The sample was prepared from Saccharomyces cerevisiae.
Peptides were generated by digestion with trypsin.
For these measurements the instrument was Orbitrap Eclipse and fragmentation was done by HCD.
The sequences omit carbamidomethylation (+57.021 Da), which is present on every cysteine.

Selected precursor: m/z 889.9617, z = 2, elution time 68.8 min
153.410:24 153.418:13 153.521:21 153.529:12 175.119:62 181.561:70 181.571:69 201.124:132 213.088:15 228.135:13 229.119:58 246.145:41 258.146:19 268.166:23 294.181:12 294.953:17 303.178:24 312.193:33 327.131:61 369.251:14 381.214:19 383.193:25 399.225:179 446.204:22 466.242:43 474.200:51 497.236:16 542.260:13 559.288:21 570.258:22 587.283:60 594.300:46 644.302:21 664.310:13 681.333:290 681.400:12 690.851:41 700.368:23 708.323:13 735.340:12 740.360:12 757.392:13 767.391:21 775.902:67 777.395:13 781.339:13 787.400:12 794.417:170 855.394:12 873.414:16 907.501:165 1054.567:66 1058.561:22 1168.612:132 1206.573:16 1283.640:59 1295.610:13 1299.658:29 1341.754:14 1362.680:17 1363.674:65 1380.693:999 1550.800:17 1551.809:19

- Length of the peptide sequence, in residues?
  Peptide length = 14 residues.

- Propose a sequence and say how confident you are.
  DIK[Acetyl]PDNFLISQYQR, probability 0.99

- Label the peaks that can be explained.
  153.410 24 ?
153.418 13 ?
153.521 21 ?
153.529 12 ?
175.119 62 y1
181.561 70 ?
181.571 69 ?
201.124 132 a2
213.088 15 internal PD
228.135 13 ?
229.119 58 b2
246.145 41 ?
258.146 19 ?
268.166 23 internal K[Acetyl]P
294.181 12 ?
294.953 17 ?
303.178 24 y2
312.193 33 ?
327.131 61 internal PDN
369.251 14 ?
381.214 19 b3-H2O
383.193 25 internal K[Acetyl]PD
399.225 179 b3
446.204 22 ?
466.242 43 y3
474.200 51 internal PDNF
497.236 16 internal K[Acetyl]PDN
542.260 13 ?
559.288 21 ?
570.258 22 ?
587.283 60 internal PDNFL
594.300 46 y4
644.302 21 ?
664.310 13 y5-NH3
681.333 290 y5
681.400 12 ?
690.851 41 y11 2+
700.368 23 internal PDNFLI
708.323 13 b6-NH3
735.340 12 ?
740.360 12 ?
757.392 13 ?
767.391 21 y12-NH3 2+
775.902 67 y12 2+
777.395 13 y6-NH3
781.339 13 ?
787.400 12 ?
794.417 170 y6
855.394 12 b7-NH3
873.414 16 ?
907.501 165 y7
1054.567 66 y8
1058.561 22 ?
1168.612 132 y9
1206.573 16 ?
1283.640 59 y10
1295.610 13 ?
1299.658 29 ?
1341.754 14 ?
1362.680 17 y11-H2O
1363.674 65 y11-NH3
1380.693 999 y11
1550.800 17 y12
1551.809 19 y12 13C

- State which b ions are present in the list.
  b2 and b3.

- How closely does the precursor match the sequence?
  m/z calculated: 889.9572. Resulting error: +5.0 ppm.

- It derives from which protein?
  Casein kinase I homolog 3 (YCK3, P39962), residues 150 to 163.